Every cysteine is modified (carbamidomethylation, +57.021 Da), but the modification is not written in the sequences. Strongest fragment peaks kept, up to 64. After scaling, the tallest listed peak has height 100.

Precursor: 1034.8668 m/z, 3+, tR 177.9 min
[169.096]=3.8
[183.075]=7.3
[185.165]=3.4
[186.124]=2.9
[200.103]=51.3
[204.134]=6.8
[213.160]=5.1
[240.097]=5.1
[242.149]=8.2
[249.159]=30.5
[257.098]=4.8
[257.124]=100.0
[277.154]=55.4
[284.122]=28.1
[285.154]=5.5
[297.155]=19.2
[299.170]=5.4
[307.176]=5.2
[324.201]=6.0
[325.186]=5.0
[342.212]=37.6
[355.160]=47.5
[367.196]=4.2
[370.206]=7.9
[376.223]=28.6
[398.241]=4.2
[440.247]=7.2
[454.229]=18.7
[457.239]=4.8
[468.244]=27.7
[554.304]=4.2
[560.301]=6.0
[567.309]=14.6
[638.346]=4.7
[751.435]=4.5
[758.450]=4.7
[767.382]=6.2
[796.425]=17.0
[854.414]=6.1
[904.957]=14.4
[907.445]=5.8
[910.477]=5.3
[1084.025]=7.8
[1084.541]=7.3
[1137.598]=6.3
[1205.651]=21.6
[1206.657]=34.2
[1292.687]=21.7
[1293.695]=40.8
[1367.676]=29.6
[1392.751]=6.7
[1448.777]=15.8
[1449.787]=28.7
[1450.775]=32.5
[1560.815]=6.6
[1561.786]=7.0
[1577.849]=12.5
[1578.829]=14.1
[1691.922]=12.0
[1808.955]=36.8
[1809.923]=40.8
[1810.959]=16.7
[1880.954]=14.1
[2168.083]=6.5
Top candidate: AQGIPADAIVAESAPAQFEVNLNHVNDALK, 90%
Molecular formula: C136H216N38O45
Precursor mass error: +0.1 ppm
Cleavages seen: 9 of 29
Taxon: Pseudomonas aeruginosa
Assigned peaks: [(560.301, "y5"), (796.425, "y7"), (910.477, "y8"), (1137.598, "y10"), (1808.955, "y16"), (904.957, "y16^2"), (1084.025, "y20^2"), (200.103, "b2"), (257.124, "b3"), (370.206, "b4"), (183.075, "b2-NH3"), (240.097, "b3-NH3"), (342.212, "a4"), (284.122, "internal-PAD"), (297.155, "internal-PAQ"), (299.170, "internal-QGI"), (355.160, "internal-PADA"), (468.244, "internal-PADAI"), (567.309, "internal-PADAIV")]

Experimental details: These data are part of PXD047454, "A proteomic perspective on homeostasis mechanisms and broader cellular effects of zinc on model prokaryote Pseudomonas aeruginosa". Taxonomy: Pseudomonas aeruginosa PAO1. Conditions of this sample: material: cells; medium: M9 minimal medium; time: 16 h (mid-log phase). The peptides come from proteins digested with trypsin. Instrument = Q Exactive.